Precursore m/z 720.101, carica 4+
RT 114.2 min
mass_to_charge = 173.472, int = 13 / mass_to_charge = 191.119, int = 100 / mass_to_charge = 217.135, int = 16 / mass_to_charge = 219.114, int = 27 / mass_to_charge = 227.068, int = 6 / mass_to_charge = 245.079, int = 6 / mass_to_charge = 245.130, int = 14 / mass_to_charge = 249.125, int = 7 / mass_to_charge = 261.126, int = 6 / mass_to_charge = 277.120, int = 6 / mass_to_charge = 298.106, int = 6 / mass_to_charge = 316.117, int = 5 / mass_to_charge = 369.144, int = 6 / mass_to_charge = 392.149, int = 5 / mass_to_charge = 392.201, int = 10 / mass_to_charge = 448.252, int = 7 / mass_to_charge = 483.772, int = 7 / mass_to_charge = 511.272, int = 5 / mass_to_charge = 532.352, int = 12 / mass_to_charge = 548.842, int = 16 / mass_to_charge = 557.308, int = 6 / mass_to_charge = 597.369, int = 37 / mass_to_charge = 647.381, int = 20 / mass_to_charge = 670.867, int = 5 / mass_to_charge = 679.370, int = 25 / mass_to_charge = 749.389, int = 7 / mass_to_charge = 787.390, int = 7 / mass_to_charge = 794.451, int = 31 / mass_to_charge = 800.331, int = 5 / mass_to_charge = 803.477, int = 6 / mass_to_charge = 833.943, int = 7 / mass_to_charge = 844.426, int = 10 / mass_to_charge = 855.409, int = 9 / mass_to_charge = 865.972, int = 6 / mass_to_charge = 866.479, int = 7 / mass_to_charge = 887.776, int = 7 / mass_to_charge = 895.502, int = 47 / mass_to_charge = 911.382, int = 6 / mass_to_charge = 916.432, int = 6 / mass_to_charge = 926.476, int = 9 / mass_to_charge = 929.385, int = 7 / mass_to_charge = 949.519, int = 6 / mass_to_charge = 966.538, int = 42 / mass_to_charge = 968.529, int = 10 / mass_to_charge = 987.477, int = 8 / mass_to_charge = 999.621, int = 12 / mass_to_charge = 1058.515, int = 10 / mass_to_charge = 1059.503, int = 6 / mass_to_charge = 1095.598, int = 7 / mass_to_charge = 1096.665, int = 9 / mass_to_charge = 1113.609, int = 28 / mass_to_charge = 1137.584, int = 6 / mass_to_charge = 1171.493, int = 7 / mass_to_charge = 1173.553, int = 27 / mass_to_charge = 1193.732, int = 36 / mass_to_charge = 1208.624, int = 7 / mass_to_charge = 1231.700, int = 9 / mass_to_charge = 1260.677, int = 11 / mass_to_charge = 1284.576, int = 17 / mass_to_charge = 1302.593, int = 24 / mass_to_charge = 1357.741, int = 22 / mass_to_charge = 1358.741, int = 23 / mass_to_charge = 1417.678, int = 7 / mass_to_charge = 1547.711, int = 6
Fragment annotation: 191.119 is a(2), 895.502 is y(8), 966.538 is y(9), 794.451 is y(7), 1113.609 is y(10), 219.114 is b(2), 679.370 is y(12)++, 1358.741 is y(12) isotope, 1357.741 is y(12), 647.381 is y(6), 217.135 is PF-CO internal, 245.130 is PF internal, 532.352 is y(5), 1260.677 is y(11), 392.201 is PFF internal, 866.479 is y(15)++ isotope, 249.125 is TF internal, 448.252 is y(8)++, 483.772 is y(9)++, 1095.598 is y(10)-H2O, 298.106 is EDA-H2O internal, 245.079 is ED internal, 949.519 is y(9)-NH3, 261.126 is PY internal, 865.972 is y(15)++, 227.068 is ED-H2O internal, 277.120 is FE internal, 557.308 is y(10)++, 511.272 is HPYI internal, 316.117 is EDA internal, 392.149 is FED internal
Top hit: AFEDAAEEFHPYIPFFATFDSKVAK
Posterior probability: 90%
Mods: none
Cleavages seen: 10 of 24
Neutral mass: 2876.375 Da

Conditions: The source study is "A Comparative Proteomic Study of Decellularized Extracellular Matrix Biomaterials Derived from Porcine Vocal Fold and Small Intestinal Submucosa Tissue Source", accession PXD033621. The sample originates from Sus scrofa. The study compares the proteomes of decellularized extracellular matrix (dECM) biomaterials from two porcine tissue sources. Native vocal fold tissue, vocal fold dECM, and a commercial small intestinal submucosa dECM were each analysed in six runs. Recorded for this sample: material: vocal fold; treatment: decellularized. Proteins were cut into peptides with trypsin. Acquired on Orbitrap Fusion.